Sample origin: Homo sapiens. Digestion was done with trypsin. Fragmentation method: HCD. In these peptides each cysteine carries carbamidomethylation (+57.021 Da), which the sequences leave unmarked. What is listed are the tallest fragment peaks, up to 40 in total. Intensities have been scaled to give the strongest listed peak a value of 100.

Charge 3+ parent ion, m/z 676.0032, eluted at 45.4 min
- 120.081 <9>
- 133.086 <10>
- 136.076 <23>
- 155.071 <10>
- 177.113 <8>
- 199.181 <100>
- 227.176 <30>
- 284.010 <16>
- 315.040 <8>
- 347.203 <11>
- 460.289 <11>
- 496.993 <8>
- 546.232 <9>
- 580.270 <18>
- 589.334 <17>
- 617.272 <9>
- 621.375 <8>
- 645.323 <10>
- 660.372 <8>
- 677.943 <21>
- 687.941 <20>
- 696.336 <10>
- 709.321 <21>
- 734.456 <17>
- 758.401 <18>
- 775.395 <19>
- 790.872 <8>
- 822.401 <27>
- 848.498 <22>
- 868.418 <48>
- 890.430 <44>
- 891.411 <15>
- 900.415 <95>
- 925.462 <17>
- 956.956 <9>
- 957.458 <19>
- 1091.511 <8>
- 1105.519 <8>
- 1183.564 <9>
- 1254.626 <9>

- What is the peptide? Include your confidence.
  LLGYSTHADFVLEM[+15.9949]NTAK
Confidence: very high, 99%

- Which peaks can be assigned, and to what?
  a2 199.181, y16++ 900.415, y16-CH4SO++ 868.418, b2 227.176, y7 822.401, immonium Y 136.076, y6 709.321, y17++ iso1 957.458, y7-CH4SO 758.401, y5 580.270, y16-H2O++ 891.411, y6-CH4SO 645.323, y12++ 696.336, immonium F 120.081, y10 1183.564, y11 1254.626, y17++ 956.956, b10 1105.519

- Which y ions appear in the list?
  y5, y6, y7, y10, y11, y12, y16 and y17.

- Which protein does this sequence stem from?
  Neurolysin, mitochondrial (NLN, Q9BYT8), residues 293 to 310.